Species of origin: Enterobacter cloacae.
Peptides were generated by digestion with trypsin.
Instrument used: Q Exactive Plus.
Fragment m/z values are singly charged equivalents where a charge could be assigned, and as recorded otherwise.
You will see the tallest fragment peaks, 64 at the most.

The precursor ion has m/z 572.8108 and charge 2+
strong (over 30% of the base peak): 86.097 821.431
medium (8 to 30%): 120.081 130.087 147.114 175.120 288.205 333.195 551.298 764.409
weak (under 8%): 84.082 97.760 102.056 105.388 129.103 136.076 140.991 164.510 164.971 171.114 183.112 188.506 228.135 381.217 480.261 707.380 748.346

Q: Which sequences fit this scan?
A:
* [-17.0265]-QVLGGGVAFWK, probability 99%

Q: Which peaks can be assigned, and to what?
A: 84.082 imm. K-NH3 | 86.097 imm. L/I | 120.081 imm. F | 129.103 y1-H2O | 130.087 y1-NH3 | 147.114 y1 | 171.114 int(LG) | 183.112 a2 | 228.135 int(LGG) | 333.195 y2 | 381.217 b4 | 480.261 y3 | 551.298 y4 | 707.380 y6 | 764.409 y7 | 821.431 y8

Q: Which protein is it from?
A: TIGR01777 family protein (HWQ14_11985, A0A7H8UEL8), residues 39 to 49.

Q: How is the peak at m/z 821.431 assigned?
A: The ion y8 gives the peak at m/z 821.431; it corresponds to the last 8 residues (GGGVAFWK), charge 1+.

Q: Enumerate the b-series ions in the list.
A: b4.

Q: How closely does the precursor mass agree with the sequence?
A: m/z (calc) = 572.8111; error = -0.6 ppm.